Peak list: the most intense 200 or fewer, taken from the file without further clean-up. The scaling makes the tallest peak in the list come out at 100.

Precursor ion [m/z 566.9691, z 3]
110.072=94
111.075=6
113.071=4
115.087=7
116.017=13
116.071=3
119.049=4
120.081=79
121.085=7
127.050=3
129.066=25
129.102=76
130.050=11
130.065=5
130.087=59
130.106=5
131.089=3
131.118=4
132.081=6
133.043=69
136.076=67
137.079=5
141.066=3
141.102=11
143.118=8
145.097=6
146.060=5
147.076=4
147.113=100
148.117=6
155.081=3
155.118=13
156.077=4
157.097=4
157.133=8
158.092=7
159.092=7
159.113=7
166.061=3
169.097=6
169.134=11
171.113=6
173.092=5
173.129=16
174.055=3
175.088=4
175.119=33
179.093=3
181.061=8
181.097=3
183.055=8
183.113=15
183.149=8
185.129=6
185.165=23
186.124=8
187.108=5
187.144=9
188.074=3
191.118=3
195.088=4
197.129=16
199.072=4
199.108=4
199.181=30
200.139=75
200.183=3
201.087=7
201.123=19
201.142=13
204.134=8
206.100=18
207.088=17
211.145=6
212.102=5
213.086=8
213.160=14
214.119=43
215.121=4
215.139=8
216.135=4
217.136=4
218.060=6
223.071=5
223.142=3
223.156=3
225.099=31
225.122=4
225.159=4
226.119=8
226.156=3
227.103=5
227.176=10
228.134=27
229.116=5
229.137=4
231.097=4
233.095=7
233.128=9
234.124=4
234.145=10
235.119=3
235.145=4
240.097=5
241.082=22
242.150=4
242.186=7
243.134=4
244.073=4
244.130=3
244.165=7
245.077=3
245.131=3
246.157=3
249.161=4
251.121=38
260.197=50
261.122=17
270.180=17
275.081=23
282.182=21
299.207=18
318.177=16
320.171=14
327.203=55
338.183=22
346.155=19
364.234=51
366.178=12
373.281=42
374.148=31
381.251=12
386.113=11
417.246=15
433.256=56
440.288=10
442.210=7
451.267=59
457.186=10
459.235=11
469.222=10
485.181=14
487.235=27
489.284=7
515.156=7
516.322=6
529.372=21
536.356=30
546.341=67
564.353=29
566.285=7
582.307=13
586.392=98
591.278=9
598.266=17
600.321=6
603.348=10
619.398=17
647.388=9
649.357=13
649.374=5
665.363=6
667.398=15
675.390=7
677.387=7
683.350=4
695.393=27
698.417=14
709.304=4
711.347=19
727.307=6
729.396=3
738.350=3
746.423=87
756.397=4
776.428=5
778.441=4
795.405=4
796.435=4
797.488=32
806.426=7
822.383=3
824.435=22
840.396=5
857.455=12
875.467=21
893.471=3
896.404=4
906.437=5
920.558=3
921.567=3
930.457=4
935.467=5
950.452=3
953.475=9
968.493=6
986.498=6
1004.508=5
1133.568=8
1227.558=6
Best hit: LIHSIMEEC(+57.02)GGVLIK
Reliability: 99%
Bond coverage: 13 of 14
Measured neutral mass: 1697.885 Da
Order taken from the database: none
Identified fragments: y1 at 147.113, y2 at 260.197, y3 at 373.281, y3^2+ at 187.144, y5 at 529.372, y6 at 586.392, y7 at 746.423, y8 at 875.467, y9 at 1004.508, b2 at 227.176, b3 at 364.234, b4 at 451.267, b5 at 564.353, b6 at 695.393, b7 at 824.435, b8 at 953.475, b11 at 1227.558, y1-18 at 129.102, y1-17 at 130.087, y2-18 at 242.186, y7-17 at 729.396, y8-18 at 857.455, y9-18 at 986.498, b4-18 at 433.256, b5-18 at 546.341, b6-18 at 677.387, b7-18 at 806.426, b8-18 at 935.467, b13-18^2+ at 711.347, a2 at 199.181, a5 at 536.356, a6 at 667.398, a7 at 796.435, internal GGV at 214.119, internal GVL at 270.180, internal C(+57.02)GG at 275.081, internal IHS-18 at 320.171, internal GGVL at 327.203, internal IHS at 338.183, internal C(+57.02)GGV at 374.148, internal HSIM at 469.222, imm H at 110.072, imm C(cam) at 133.043, imm H isotope at 111.075, y1-17 isotope at 131.089, y1 isotope at 148.117, a2 isotope at 200.183, internal GGV isotope at 215.121

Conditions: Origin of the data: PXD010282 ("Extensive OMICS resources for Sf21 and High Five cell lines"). Organisms in this study: Spodoptera frugiperda and Trichoplusia ni. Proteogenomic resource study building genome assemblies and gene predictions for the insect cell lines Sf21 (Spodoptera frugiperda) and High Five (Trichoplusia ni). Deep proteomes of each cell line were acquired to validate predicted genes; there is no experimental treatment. Experimental condition: strain: Sf21; material: cells; extract: tryptic peptides, high pH reversed-phase prefractionated; method: MaxQuant Andromeda peak list, HCD FTMS. Protein digestion was performed with trypsin. Processing: isotope clusters collapsed and converted to charge 1; other peaks left as measured.